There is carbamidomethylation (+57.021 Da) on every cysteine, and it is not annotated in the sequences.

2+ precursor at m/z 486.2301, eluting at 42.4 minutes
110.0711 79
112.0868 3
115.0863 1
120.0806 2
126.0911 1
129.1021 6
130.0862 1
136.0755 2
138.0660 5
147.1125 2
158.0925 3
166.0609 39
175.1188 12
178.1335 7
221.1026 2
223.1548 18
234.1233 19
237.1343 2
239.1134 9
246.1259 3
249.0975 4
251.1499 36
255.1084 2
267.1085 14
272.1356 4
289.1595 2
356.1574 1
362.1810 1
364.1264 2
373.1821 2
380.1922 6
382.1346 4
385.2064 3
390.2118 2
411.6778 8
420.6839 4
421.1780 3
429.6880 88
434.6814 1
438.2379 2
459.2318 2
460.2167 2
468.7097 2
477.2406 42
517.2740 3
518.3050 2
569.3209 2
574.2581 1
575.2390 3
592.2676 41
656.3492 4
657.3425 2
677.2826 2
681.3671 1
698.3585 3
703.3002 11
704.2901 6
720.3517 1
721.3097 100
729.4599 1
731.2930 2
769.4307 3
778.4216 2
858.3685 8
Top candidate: IHEDSTNR
Certainty: very strong, 99%
Modified residues: none
Monoisotopic mass: 970.4468 Da
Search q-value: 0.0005
Protein match: Heat shock protein HSP 90-beta (Hsp90ab1, P11499)
Species: Mus musculus
Termini: one end was not made by the enzyme
Annotated peaks: 175.1188 (y1) | 289.1595 (y2) | 390.2118 (y3) | 477.2406 (y4) | 592.2676 (y5) | 721.3097 (y6) | 858.3685 (y7) | 429.6880 (y7(2+)) | 251.1499 (b2) | 380.1922 (b3) | 158.0925 (y1-NH3) | 272.1356 (y2-NH3) | 373.1821 (y3-NH3) | 459.2318 (y4-H2O) | 460.2167 (y4-NH3) | 574.2581 (y5-H2O) | 575.2390 (y5-NH3) | 703.3002 (y6-H2O) | 704.2901 (y6-NH3) | 420.6839 (y7-H2O(2+)) | 421.1780 (y7-NH3(2+)) | 362.1810 (b3-H2O) | 223.1548 (a2) | 239.1134 (internal HE-CO) | 249.0975 (internal HE-H2O) | 267.1085 (internal HE) | 364.1264 (internal HED-H2O) | 382.1346 (internal HED) | 110.0711 (imm H) | 112.0868 (imm R-NH3)

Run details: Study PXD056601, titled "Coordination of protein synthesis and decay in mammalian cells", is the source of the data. This one is from Mus musculus. Peptides were generated by digestion with trypsin. Instrument: Orbitrap Exploris 480 (fragmentation by HCD).